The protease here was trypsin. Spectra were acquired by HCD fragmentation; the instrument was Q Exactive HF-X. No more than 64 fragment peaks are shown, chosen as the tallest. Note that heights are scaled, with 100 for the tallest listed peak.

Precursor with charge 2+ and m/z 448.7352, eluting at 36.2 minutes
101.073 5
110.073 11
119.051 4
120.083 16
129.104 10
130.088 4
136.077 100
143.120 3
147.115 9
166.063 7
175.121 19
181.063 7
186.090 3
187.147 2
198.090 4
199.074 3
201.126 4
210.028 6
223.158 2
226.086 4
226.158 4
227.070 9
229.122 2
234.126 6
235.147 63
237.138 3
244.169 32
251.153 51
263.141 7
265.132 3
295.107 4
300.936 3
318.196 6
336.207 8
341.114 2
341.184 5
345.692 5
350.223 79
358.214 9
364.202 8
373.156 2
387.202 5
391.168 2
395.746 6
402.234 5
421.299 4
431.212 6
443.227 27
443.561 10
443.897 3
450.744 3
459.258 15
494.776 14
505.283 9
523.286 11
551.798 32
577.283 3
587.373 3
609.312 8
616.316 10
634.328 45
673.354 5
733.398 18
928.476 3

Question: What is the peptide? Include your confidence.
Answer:
1. YVEFNPK: 99%

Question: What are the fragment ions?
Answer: 147.115: y1, 244.169: y2, 358.214: y3, 505.283: y4, 634.328: y5, 733.398: y6, 263.141: b2, 129.104: y1-H2O, 130.088: y1-NH3, 226.158: y2-H2O, 341.184: y3-NH3, 616.316: y5-H2O, 235.147: a2, 201.126: internal VE-CO, 229.122: internal VE, 373.156: internal EFN-H2O, 391.168: internal EFN, 120.083: F immonium, 136.077: Y immonium